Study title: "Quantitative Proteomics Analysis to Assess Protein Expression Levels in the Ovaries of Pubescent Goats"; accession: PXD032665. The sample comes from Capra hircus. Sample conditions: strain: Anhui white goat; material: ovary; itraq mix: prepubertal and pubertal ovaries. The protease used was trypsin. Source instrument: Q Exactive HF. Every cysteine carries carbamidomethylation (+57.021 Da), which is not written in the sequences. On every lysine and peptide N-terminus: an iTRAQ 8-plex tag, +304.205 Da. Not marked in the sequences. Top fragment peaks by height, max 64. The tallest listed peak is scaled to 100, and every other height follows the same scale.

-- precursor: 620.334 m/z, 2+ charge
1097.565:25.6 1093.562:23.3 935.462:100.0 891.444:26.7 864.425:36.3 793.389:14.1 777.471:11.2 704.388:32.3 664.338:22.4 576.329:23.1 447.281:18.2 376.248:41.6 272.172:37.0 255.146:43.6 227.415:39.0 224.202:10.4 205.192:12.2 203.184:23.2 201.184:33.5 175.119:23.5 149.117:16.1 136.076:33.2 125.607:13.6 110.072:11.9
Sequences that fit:
* AAEQYTPR (99%)
Modifications: only the fixed ones; Chemical formula: C47[13C]7H86N15[15N]O17; Calculated mass: 1238.6562 Da; Matched intensity: 48%; Bond coverage: 6 of 7; Precursor neutral mass: 1238.653 Da
Annotated peaks: 255.15 [y2-NH3], 376.25 [b1], 272.17 [y2], 864.43 [y7], 136.08 [imm. Y], 704.39 [b4], 175.12 [y1], 576.33 [b3], 664.34 [y5], 447.28 [b2], 793.39 [y6]